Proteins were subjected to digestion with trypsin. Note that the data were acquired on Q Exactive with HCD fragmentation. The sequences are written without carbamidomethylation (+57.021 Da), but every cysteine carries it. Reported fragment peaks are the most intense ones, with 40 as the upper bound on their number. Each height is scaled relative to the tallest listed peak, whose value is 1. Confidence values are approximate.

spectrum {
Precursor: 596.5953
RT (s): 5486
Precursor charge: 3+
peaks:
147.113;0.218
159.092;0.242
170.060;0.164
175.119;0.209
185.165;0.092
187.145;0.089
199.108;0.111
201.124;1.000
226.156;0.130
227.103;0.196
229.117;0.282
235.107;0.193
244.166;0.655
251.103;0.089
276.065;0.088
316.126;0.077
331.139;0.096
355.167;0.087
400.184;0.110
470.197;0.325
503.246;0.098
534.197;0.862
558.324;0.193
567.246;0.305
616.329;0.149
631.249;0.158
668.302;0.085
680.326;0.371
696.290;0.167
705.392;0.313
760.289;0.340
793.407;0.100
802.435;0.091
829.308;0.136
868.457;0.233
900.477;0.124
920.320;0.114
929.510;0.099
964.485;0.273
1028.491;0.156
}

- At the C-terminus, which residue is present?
  K, that is, lysine.

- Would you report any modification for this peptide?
  Yes, this peptide carries oxidation on M2.

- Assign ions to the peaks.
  {"147.113": "y1+", "226.156": "y2-H2O+", "244.166": "y2+", "316.126": "b5++", "470.197": "b4-CH4SO+", "534.197": "b4+", "558.324": "y5+", "631.249": "b5+", "696.290": "b6-CH4SO+", "705.392": "y6+", "760.289": "b6+", "868.457": "y7+", "920.320": "b7+", "1028.491": "y8+"}

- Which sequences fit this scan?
  - RM(ox)DDPECYFNSLPK: 0.99
Probable co-eluting peptide: DIGNIISDAM(ox)K, charge 2, m/z 596.80; its peaks: b2+ 229.117, b4+ 400.184, y5+ 567.246, y6+ 680.326, y7+ 793.407